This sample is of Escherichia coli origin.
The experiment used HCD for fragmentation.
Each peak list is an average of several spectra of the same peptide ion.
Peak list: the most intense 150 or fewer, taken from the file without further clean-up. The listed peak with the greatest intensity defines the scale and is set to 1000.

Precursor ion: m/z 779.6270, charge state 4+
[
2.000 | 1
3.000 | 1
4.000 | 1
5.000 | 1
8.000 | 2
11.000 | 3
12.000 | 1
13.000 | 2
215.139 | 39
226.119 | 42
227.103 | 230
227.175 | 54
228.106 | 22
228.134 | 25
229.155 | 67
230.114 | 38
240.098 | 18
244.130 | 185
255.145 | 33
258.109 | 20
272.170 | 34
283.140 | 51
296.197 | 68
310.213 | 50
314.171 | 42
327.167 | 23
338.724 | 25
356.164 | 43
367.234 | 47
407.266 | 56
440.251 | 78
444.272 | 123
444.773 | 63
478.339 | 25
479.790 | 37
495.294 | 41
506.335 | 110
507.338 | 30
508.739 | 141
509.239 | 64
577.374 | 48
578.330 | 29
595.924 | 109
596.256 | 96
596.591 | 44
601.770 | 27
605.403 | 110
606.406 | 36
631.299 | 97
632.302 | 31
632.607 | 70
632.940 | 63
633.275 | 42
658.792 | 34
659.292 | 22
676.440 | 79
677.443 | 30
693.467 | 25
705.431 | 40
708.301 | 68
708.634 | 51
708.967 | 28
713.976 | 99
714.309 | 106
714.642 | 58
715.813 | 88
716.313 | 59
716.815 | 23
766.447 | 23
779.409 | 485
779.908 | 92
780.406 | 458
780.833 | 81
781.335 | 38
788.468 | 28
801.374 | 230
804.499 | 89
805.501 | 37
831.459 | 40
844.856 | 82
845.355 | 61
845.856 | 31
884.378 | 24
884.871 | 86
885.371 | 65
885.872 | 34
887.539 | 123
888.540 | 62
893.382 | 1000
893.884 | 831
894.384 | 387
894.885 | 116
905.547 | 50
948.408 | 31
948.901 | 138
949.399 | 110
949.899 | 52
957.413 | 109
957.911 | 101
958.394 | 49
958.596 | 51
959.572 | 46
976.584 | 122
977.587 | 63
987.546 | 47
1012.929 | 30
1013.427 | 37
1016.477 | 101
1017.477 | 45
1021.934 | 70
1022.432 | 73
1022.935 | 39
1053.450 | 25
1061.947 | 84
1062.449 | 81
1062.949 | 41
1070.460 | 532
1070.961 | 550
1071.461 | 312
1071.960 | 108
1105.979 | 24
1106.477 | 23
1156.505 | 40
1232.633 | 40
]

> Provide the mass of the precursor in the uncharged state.
3114.479 Da; that is (m/z − 1.00728) times 4.

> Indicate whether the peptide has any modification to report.
No modification to report.

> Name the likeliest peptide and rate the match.
VPLPVVAQTAPEQPEENNADNRDNGGMPR
Conf.: very strong, 99%
Could also be: none close

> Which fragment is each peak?
272.170 [y2] | 631.299 [y6] | 1016.477 [y9] | 508.739 [y9++] | 601.770 [y11++] | 658.792 [y12++] | 715.813 [y13++] | 844.856 [y15++] | 893.382 [y16++] | 595.924 [y16+++] | 957.413 [y17++] | 1021.934 [y18++] | 1070.460 [y19++] | 713.976 [y19+++] | 1105.979 [y20++] | 1156.505 [y21++] | 310.213 [b3] | 407.266 [b4] | 506.335 [b5] | 605.403 [b6] | 676.440 [b7] | 804.499 [b8] | 905.547 [b9] | 976.584 [b10] | 255.145 [y2-NH3] | 884.378 [y16-H2O++] | 884.871 [y16-NH3++] | 948.408 [y17-H2O++] | 948.901 [y17-NH3++] | 1012.929 [y18-H2O++] | 1061.947 [y19-NH3++] | 887.539 [b9-H2O] | 478.339 [a5] | 226.119 [int. QP] | 227.103 [int. PE] | 230.114 [int. QT] | 240.098 [int. EQ-H2O] | 258.109 [int. EQ] | 296.197 [int. PVV] | 367.234 [int. PVVA] | 495.294 [int. PVVAQ] | 577.374 [int. PLPVVA] | 228.106 [int. PE isotope] | 507.338 [b5 isotope] | 509.239 [y9++ isotope] | 596.256 [y16+++ isotope] | 596.591 [y16+++ 2nd isotope] | 606.406 [b6 isotope] | 632.302 [y6 isotope] | 659.292 [y12++ isotope] | 677.443 [b7 isotope] | 714.309 [y19+++ isotope] | 714.642 [y19+++ 2nd isotope] | 716.313 [y13++ isotope] | 716.815 [y13++ 2nd isotope] | 805.501 [b8 isotope] | 845.355 [y15++ isotope] | 845.856 [y15++ 2nd isotope] | 885.371 [y16-NH3++ isotope] | 885.872 [y16-NH3++ 2nd isotope] | 888.540 [b9-H2O isotope] | 893.884 [y16++ isotope] | 894.384 [y16++ 2nd isotope] | 894.885 [y16++ 3rd isotope] | 949.399 [y17-NH3++ isotope] | 949.899 [y17-NH3++ 2nd isotope] | 957.911 [y17++ isotope] | 977.587 [b10 isotope] | 1013.427 [y18-H2O++ isotope] | 1017.477 [y9 isotope] | 1022.432 [y18++ isotope] | 1022.935 [y18++ 2nd isotope] | 1062.449 [y19-NH3++ isotope] | 1062.949 [y19-NH3++ 2nd isotope] | 1070.961 [y19++ isotope] | 1071.461 [y19++ 2nd isotope] | 1071.960 [y19++ 3rd isotope] | 1106.477 [y20++ isotope]

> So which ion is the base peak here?
The ion y16++ accounts for m/z 893.382: the last 16 residues (PEENNADNRDNGGMPR), charge 2+.

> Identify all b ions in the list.
b3, b4, b5, b6, b7, b8, b9 and b10.

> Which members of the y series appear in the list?
y2, y6, y9, y11, y12, y13, y15, y16, y17, y18, y19, y20 and y21.